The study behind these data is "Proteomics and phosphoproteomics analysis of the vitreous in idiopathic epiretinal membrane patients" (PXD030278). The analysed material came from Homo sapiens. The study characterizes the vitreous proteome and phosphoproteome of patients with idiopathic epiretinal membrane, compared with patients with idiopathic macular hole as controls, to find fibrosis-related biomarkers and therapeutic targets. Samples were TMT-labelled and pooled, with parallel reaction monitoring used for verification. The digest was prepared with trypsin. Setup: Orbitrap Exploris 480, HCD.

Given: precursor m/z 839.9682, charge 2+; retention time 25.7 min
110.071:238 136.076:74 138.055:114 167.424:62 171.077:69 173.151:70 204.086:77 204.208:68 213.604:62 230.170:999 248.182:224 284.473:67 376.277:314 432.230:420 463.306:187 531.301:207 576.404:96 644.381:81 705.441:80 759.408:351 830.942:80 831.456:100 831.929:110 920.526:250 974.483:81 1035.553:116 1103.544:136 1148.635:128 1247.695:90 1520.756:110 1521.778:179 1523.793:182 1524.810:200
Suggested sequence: [TMT6plex]-SDVIDSQELSK[TMT6plex]
P(correct): 99%
Runners-up: none found
Mods: a TMT 6/10/11-plex tag on the N-terminus and a TMT 6/10/11-plex tag on K11 | Chemical formula: C66[13C]8H125N15[15N]2O26 | Calculated monoisotopic mass: 1677.9191 Da | Mass error: +1.6 ppm | Share of listed intensity explained: 62% | Protein: Osteopontin (SPP1, P10451) | Residues: 258-268 | Taxon: Homo sapiens | Observed mass: 1677.922 Da
Assignments:
376.28 y1 +K[TMT6plex]
463.31 y2 +S
705.44 y4 +EL
920.53 y6 +SQ
1035.55 y7 +D
1148.64 y8 +I
1247.70 y9 +V
432.23 b2 +[TMT6plex]-SD
531.30 b3 +V
644.38 b4 +I
759.41 b5 +D
1103.54 b8 +SQE
831.46 p-NH3 2+
230.17 cleaved tag